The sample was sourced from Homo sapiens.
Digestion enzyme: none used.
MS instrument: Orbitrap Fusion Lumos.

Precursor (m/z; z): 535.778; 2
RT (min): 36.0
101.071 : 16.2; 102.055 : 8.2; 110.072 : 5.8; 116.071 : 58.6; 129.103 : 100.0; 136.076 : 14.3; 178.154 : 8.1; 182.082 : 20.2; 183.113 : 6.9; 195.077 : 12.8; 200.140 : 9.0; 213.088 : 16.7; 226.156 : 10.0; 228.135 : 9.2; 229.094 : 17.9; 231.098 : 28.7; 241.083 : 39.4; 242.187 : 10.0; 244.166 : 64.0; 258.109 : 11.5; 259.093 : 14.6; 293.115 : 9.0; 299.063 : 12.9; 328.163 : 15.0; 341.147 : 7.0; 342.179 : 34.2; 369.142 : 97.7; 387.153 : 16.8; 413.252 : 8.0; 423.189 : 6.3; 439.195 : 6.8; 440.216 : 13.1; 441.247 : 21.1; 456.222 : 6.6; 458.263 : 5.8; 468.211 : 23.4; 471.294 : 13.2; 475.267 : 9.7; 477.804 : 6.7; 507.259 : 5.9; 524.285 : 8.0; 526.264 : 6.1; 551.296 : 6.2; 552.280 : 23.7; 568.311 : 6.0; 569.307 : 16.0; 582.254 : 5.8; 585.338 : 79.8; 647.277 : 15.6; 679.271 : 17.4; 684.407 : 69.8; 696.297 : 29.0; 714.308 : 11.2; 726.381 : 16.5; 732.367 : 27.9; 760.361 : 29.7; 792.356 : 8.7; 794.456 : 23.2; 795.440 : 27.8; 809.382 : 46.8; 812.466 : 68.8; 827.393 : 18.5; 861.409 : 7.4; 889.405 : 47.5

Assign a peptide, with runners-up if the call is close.
EEQVNNIKP
Confidence: 99%

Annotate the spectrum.
Imm-Q 101.071
a1 102.055
y1 116.071
int(QV-CO) 200.140
y2-H2O 226.156
int(QV) 228.135
int(NN) 229.094
a2 231.098
b2-H2O 241.083
int(IK) 242.187
y2 244.166
int(EQ) 258.109
b2 259.093
int(VNN) 328.163
int(QVN) 342.179
b3-H2O 369.142
b3 387.153
int(VNNI) 441.247
int(QVNN) 456.222
b4-H2O 468.211
y4 471.294
y5-NH3 568.311
b5-H2O 582.254
y5 585.338
y6 684.407
b6-H2O 696.297
b6 714.308
y7-NH3 795.440
b7-H2O 809.382
y7 812.466
b7 827.393